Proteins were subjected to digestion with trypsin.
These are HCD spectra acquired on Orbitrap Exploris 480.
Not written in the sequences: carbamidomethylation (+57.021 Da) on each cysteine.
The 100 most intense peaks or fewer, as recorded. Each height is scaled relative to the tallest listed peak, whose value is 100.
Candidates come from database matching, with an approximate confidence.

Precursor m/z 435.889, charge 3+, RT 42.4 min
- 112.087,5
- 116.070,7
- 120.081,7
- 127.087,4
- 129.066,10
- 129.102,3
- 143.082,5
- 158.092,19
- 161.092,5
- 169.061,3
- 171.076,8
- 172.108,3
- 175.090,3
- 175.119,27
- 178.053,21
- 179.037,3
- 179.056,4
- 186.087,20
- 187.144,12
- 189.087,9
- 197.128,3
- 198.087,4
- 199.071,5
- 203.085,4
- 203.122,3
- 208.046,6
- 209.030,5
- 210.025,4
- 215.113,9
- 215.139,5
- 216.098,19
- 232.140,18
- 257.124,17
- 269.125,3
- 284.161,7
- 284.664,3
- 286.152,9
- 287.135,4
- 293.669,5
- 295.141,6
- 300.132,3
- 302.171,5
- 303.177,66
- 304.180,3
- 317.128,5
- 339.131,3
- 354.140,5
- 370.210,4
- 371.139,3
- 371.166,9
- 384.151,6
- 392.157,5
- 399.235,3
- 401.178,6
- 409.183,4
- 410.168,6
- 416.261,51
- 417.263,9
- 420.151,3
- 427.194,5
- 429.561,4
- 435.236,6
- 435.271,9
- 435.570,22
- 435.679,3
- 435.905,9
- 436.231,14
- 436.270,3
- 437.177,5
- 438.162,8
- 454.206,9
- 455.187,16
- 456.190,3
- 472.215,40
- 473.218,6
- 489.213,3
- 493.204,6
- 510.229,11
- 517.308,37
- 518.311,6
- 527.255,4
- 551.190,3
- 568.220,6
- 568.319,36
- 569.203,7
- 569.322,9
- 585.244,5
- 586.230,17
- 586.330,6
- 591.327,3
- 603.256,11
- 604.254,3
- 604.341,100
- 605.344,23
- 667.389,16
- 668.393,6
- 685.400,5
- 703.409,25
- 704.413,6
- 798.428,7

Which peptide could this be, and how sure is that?
TNANAMVSTLAGR [firm]

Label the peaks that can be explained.
175.119 (y1) | 232.140 (y2) | 303.177 (y3) | 416.261 (y4) | 517.308 (y5) | 604.341 (y6) | 703.409 (y7) | 216.098 (b2) | 287.135 (b3) | 401.178 (b4) | 472.215 (b5) | 603.256 (b6) | 158.092 (y1-NH3) | 215.113 (y2-NH3) | 286.152 (y3-NH3) | 399.235 (y4-NH3) | 586.330 (y6-H2O) | 293.669 (y6-H2O 2+) | 685.400 (y7-H2O) | 198.087 (b2-H2O) | 199.071 (b2-NH3) | 269.125 (b3-H2O) | 384.151 (b4-NH3) | 454.206 (b5-H2O) | 455.187 (b5-NH3) | 585.244 (b6-H2O) | 586.230 (b6-NH3) | 129.066 (internal-AG) | 161.092 (internal-ST-CO) | 171.076 (internal-ST-H2O) | 175.090 (internal-AM-CO) | 186.087 (internal-NA) | 187.144 (internal-TL-CO) | 189.087 (internal-ST) | 197.128 (internal-TL-H2O) | 203.085 (internal-AM) | 215.139 (internal-TL) | 257.124 (internal-ANA) | 284.161 (internal-STL-H2O) | 300.132 (internal-NAN) | 302.171 (internal-STL) | 317.128 (internal-NAM) | 371.166 (internal-NANA) | 112.087 (imm(R-NH3)) | 304.180 (y3 isotope) | 417.263 (y4 isotope) | 456.190 (b5-NH3 isotope) | 473.218 (b5 isotope) | 518.311 (y5 isotope) | 604.254 (b6 isotope) | 605.344 (y6 isotope) | 704.413 (y7 isotope)

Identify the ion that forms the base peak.
That peak, m/z 604.341, is y6: the last 6 residues (STLAGR), charge 1+.

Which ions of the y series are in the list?
y1, y2, y3, y4, y5, y6 and y7.

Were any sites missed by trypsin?
Missed cleavages: none.

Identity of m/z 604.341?
m/z 604.341, ion y6, the last 6 residues (STLAGR), charge 1+.